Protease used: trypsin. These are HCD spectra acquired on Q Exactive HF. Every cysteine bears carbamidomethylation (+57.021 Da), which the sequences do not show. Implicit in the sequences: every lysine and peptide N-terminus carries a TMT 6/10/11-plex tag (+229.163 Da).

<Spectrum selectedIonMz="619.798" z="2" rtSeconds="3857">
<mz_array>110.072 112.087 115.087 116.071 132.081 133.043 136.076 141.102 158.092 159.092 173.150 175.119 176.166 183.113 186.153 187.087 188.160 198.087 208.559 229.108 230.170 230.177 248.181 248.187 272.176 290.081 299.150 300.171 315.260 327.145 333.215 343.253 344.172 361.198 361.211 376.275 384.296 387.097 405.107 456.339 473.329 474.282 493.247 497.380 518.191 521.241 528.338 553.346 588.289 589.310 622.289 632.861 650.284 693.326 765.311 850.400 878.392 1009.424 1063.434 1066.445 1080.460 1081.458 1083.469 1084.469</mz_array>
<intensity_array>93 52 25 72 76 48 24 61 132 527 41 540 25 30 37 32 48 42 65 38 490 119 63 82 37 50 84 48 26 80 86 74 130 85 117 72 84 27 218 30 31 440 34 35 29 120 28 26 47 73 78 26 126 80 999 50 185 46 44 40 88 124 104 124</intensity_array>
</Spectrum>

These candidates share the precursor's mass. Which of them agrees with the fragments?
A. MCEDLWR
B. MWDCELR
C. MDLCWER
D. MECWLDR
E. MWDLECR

A.

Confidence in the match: 99%
Identified fragments: Imm-R-17 = 112.087; Imm-C(cam) = 133.043; y1-17 = 158.092; Imm-W = 159.092; y1 = 175.119; cleaved tag = 230.170; internal LW-28 = 272.176; internal CE = 290.081; internal LW = 300.171; a1 = 333.215; y2-17 = 344.172; y2 = 361.198; b1 = 361.211; internal CED-18 = 387.097; internal CED = 405.107; y3 = 474.282; a2 = 493.247; internal CEDL = 518.191; b2 = 521.241; y4 = 589.310; a3 = 622.289; b3 = 650.284; b4 = 765.311; a5 = 850.400; b5 = 878.392